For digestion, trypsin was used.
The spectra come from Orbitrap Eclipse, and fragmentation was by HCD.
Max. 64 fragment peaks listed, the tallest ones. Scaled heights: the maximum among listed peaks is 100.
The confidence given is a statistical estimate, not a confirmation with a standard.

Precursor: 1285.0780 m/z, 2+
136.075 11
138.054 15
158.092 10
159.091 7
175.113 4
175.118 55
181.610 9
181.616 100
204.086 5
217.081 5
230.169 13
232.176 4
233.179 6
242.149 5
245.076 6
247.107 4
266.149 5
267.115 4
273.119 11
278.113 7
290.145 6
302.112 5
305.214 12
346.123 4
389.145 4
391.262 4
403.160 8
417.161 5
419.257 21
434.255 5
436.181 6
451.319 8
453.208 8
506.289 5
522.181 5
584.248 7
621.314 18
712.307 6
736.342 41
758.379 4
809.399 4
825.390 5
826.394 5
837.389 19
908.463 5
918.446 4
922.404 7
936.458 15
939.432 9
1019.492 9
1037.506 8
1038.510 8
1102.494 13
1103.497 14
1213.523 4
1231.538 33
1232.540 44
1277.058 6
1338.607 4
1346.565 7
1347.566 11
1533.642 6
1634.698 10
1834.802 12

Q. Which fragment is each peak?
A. y1 at 175.118; y9 isotope at 1232.540; b4 at 736.342; y9 at 1231.538; b1 at 419.257; b5 at 837.389; b3 at 621.314; b6 at 936.458; y8 isotope at 1103.497; y8 at 1102.494; whole tag at 305.214; immonium Y at 136.075; y2-17 at 273.119; y10 isotope at 1347.566; y1-17 at 158.092; y7 at 939.432; b7-18 at 1019.492; b7 isotope at 1038.510; y3 at 453.208; b7 at 1037.506; internal-TWD at 403.160; y7-17 at 922.404; internal-YN at 278.113; y4 at 584.248; immonium W at 159.091; y10 at 1346.565; y3-17 at 436.181; internal-DE at 245.076; y5 at 712.307; y2 at 290.145; internal-IQ at 242.149; b2 at 506.289; y6 at 825.390; internal-DT at 217.081; a6 at 908.463; internal-DEYN at 522.181; internal-WD at 302.112; a1 at 391.262; b9 at 1338.607; b6-18 at 918.446; y9-18 at 1213.523; a5 at 809.399

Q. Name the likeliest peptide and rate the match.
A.
1. (tmtpro)-NSDDTVTWDEYNIQMYDR [high]

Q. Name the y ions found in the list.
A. y1, y2, y3, y4, y5, y6, y7, y8, y9 and y10.

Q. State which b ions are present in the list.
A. b1, b2, b3, b4, b5, b6, b7 and b9.